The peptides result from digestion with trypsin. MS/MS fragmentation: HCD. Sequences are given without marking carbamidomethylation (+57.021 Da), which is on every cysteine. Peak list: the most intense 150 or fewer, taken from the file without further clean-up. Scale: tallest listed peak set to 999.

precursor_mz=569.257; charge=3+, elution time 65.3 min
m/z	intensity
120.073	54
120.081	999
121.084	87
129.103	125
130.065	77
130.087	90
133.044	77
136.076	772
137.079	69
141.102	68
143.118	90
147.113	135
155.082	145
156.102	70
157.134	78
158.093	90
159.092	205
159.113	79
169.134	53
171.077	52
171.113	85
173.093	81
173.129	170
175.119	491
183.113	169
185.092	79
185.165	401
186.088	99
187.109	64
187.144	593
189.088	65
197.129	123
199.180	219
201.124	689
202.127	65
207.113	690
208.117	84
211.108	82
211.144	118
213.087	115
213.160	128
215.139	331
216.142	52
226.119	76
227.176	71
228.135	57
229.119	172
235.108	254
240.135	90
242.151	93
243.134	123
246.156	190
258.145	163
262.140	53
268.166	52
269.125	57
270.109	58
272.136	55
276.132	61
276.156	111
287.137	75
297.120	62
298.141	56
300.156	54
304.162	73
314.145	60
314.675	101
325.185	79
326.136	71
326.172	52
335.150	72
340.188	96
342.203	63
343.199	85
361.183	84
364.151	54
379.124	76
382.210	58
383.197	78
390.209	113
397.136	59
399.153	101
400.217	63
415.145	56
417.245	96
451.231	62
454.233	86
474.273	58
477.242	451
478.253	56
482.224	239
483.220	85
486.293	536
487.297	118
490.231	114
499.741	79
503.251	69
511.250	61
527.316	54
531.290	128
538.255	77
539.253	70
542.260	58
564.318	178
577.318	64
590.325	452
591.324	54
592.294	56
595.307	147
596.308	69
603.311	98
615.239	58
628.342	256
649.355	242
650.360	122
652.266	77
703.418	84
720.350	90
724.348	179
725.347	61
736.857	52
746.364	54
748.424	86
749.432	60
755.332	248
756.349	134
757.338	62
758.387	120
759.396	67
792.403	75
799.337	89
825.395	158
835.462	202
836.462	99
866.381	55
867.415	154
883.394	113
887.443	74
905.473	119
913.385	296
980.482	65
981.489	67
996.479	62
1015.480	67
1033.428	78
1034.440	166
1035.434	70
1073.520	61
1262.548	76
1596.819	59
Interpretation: SFPDGETFTCFIER
Conf.: 99%
Mods: only the fixed ones
Formula: C76H108N18O25S
Calculated mass: 1704.7454 Da
Explained intensity: 19%
Bond coverage: 8 of 13
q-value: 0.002
Precursor neutral mass: 1704.749 Da
Stretches of unproven order: S1-F2, P3-E6, T7-F8
Explained peaks: imm. F at 120.081, imm. F iso1 at 121.084, imm. C(cam) at 133.044, y1-NH3 at 158.093, y1 at 175.119, a2 at 207.113, a2 iso1 at 208.117, b2 at 235.108, y2-NH3 at 287.137, y2 at 304.162, y3-NH3 at 400.217, y3 at 417.245, y4 at 564.318, b6-H2O at 615.239, y5 at 724.348, y5 iso1 at 725.347, y6 at 825.395, y8 at 1073.520